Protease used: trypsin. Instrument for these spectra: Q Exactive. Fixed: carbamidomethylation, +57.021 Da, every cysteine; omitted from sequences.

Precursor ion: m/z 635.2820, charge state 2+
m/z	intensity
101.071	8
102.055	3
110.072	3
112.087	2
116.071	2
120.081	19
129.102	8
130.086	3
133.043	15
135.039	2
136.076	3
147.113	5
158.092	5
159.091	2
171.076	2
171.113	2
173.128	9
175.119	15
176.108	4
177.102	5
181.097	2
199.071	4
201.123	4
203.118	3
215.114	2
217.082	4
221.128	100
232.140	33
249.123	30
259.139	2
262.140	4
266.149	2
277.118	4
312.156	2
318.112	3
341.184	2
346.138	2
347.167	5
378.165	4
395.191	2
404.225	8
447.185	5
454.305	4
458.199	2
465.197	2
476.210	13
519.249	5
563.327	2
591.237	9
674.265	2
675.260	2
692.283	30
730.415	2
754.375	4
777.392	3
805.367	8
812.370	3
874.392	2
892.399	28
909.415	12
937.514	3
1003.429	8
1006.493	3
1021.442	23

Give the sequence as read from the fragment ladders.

The precursor's neutral mass is 1268.549 Da, given m/z 635.2820 and charge 2+.

Here is the y series, read from the C-terminus and starting from water plus a proton (19.018):
y1 175.119: +156.101 = R
y2 232.140: +57.021 = G
y3 347.167: +115.027 = D
y4 476.210: +129.043 = E
y5 591.237: +115.027 = D
y6 692.283: +101.046 = T
y7 805.367: +113.084 = L/I
y8 892.399: +87.032 = S
y9 1021.442: +129.043 = E
From the last y ion up to MH+: 248.11 = a gap (could be F + T, in either order)

With a proton (1.007) as the starting point, the b ladder from the N-terminus reads:
b2 249.123: +248.116 = a gap (could be F + T, in either order)
b3 378.165: +129.042 = E
b4 465.197: +87.032 = S

Partial sequence: <248.116>ESLTDEDGR. Any L could be I.

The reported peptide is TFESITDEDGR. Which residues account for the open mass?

The gap of 248.116 is TF, calculated 248.116.
The peptide's calculated mass is 1268.552 Da.

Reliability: 99%
Annotated peaks: immonium E (102.055), immonium R-NH3 (112.087), immonium F (120.081), y_1-NH3 (158.092), int(SI-CO) (173.128), y_1 (175.119), int(ES-H2O) (199.071), int(SI) (201.123), y_2-NH3 (215.114), int(ES) (217.082), a_2 (221.128), y_2 (232.140), b_2 (249.123), int(FE) (277.118), y_3 (347.167), b_3 (378.165), b_4-H2O (447.185), y_4-H2O (458.199), b_4 (465.197), y_4 (476.210), y_5 (591.237), y_6-NH3 (675.260), y_6 (692.283), y_7 (805.367), y_8-H2O (874.392), y_8 (892.399), y_9-H2O (1003.429), y_9 (1021.442)